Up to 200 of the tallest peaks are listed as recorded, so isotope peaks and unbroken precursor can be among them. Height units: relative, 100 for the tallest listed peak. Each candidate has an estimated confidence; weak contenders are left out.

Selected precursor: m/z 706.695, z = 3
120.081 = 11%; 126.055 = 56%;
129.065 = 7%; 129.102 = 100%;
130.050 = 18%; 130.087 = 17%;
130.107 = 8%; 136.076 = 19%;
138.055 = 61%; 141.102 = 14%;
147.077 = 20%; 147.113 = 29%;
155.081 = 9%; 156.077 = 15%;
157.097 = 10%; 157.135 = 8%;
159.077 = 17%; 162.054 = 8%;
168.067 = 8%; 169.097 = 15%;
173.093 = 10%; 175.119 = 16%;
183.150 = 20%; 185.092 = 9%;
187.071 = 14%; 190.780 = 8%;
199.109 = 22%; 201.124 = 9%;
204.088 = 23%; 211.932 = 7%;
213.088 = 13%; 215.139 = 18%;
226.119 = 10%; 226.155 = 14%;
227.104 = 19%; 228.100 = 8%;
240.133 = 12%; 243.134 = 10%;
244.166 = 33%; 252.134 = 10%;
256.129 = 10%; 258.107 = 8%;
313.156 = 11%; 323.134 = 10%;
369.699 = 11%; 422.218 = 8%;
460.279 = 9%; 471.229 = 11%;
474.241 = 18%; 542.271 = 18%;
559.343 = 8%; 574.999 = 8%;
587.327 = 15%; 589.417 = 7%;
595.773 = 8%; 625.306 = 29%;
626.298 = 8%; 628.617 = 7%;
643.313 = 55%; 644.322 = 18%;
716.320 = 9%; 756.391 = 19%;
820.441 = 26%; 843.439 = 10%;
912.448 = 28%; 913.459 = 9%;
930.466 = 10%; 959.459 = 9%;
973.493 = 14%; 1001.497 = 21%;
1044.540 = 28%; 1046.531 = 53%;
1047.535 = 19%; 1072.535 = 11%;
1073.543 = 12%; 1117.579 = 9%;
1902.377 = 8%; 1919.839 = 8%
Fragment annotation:
y1-18	129.102
y1-17	130.087
y1-18 isotope	130.107
y1	147.113
y2-17	201.124
internal AAP	240.133
b6-18^2+	313.156
b7-18^2+	369.699
b8^2+	422.218
y4	460.279
b4	471.229
b5	542.271
b6-18	625.306
b6-17	626.298
b6	643.313
b6 isotope	644.322
b7	756.391
y8	820.441
b8	843.439
b9-18	912.448
b9-18 isotope	913.459
b9	930.466
b10	1001.497
a11	1044.540
y10	1046.531
y10 isotope	1047.535
b11	1072.535
b11 isotope	1073.543
y11	1117.579
Best hit: RANEATISSAAPESTTAELAK
Confidence in the match: 0.99
Other candidates: none in contention
Elemental formula: C87H148N26O35
Theoretical neutral mass: 2117.0600 Da
Cleavages seen: 11 of 20
Precursor neutral mass: 2117.063 Da

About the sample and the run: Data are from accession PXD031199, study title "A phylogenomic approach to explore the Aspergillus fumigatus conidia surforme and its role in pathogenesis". Sample conditions: material: conidial surface peptides (trypsin shaving); medium: potato dextrose agar. Cleavage enzyme: trypsin. Spectrometer: Q Exactive HF.